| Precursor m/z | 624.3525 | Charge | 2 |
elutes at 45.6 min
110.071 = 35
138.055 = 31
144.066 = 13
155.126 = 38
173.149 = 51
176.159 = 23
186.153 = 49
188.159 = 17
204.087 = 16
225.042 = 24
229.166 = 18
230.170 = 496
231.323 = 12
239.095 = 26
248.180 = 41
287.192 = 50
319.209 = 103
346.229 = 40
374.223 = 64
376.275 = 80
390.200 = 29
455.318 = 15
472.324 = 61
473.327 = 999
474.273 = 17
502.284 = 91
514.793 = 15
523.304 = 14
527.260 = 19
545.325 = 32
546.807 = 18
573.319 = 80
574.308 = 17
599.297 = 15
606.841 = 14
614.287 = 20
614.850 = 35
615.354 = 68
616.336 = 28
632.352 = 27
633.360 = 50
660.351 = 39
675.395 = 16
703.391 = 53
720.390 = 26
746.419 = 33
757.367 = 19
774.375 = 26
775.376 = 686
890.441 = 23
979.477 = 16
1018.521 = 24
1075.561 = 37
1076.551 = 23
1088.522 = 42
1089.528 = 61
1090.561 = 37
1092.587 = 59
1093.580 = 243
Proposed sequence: (+229.16)-GSQASDPK(+229.16)
Confidence: 0.99
Monoisotopic mass: 1246.6923 Da; Mass error: -1.5 ppm; Intensity explained: 65%; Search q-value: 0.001; Protein's organism: Equus caballus; Neutral mass: 1246.690 Da; Specificity: one end was not made by the enzyme; Order not fixed by the main ion series: none
Ions assigned:
376.28	y1
473.33	y2
675.40	y4
746.42	y5
287.19	b1
374.22	b2
502.28	b3
573.32	b4
660.35	b5
775.38	b6
455.32	y2-H2O
757.37	b6-H2O
346.23	a2
545.33	a4
632.35	a5
615.35	p-H2O^2
230.17	intact tag

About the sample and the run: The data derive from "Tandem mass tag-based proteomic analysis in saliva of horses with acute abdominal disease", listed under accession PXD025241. The sample was sourced from Equus caballus. Recorded for this sample: material: saliva; mixed conditions: acute abdominal disease and healthy horses with pooled internal standard. Proteins were digested with trypsin. Measurements were performed with Q Exactive Plus as the instrument.